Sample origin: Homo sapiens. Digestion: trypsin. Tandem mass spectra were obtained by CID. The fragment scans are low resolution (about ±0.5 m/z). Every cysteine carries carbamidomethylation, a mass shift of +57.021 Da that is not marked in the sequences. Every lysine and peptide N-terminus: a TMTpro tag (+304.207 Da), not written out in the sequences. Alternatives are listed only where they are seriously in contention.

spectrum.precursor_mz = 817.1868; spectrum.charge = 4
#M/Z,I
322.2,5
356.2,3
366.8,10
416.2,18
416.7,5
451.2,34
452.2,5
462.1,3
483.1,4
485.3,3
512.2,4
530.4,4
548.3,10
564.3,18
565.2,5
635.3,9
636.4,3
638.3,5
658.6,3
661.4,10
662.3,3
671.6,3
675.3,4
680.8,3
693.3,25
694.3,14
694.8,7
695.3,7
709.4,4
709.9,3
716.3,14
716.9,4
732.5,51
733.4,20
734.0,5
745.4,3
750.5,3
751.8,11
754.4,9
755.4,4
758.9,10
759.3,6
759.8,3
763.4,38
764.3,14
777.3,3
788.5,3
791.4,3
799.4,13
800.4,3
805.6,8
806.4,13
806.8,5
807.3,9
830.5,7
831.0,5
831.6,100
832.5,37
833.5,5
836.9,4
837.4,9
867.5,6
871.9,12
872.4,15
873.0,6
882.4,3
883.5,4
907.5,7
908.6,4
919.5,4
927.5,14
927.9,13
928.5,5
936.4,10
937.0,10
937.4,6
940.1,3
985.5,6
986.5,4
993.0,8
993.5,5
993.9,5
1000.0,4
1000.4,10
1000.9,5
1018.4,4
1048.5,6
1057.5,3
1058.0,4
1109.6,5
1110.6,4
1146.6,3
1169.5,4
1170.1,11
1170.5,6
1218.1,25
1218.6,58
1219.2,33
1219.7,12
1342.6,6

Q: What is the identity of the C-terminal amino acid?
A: Residue: arginine (R).

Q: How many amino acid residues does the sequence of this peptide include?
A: Residue count: 27.

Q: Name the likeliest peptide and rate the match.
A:
1) AATLAVPPPEDVQPSAQQLELLELEM[Oxidation]R, probability 99%

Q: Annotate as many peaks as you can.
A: 831.6 -> b(6), 1218.6 -> y(21)++, 732.5 -> b(5), 832.5 -> b(6) isotope, 451.2 -> y(3), 693.3 -> y(5), 733.4 -> b(5) isotope, 564.3 -> y(4), 694.3 -> y(5) isotope, 806.4 -> y(6), 1170.1 -> y(20)++, 548.3 -> b(3), 366.8 -> b(5)++, 661.4 -> b(4), 1048.5 -> y(8), 452.2 -> y(3) isotope, 322.2 -> y(2), 565.2 -> y(4) isotope, 919.5 -> y(7), 530.4 -> b(3)-H2O, 662.3 -> b(4) isotope

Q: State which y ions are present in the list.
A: y2, y3, y4, y5, y6, y7, y8, y20 and y21.

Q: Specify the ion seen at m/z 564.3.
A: m/z 564.3 is assigned as y(4), that is, the last 4 residues (LEMR), charge 1+.

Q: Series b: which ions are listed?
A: b3, b4, b5 and b6.